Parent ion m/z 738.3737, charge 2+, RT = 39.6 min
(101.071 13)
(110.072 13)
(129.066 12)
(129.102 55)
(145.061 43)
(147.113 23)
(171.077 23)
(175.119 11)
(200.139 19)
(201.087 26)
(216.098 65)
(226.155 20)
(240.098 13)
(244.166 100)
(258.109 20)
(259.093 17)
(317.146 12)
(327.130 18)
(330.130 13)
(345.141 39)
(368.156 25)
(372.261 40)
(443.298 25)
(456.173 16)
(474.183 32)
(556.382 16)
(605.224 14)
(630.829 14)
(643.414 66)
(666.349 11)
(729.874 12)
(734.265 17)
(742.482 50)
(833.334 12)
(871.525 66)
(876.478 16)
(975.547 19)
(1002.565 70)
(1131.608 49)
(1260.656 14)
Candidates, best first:
1. SGAEEMEVSLAKPK - 99%
Modifications: none; Chemical formula: C62H106N16O23S; Precursor error: -0.6 ppm; Share of listed intensity explained: 90%; Species: Homo sapiens; Neutral mass: 1474.733 Da
Labelled peaks: 101.071 = int. GA-CO; 129.066 = int. GA; 129.102 = y1-H2O; 145.061 = b2; 147.113 = y1; 200.139 = int. AK; 201.087 = int. AE; 216.098 = b3; 226.155 = y2-H2O; 240.098 = int. GAE-H2O; 244.166 = y2; 258.109 = int. GAE; 259.093 = int. EE; 317.146 = a4; 327.130 = b4-H2O; 330.130 = int. AEE; 345.141 = b4; 372.261 = y3; 443.298 = y4; 456.173 = b5-H2O; 474.183 = b5; 556.382 = y5; 605.224 = b6; 630.829 = y11++; 643.414 = y6; 666.349 = y12++; 734.265 = b7; 742.482 = y7; 833.334 = b8; 871.525 = y8; 1002.565 = y9; 1131.608 = y10; 1260.656 = y11

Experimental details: Sample origin: Homo sapiens. Recorded for this sample: material: bladder tissue; method: LC-MS/MS, Q Exactive HF. The fragmentation method was HCD.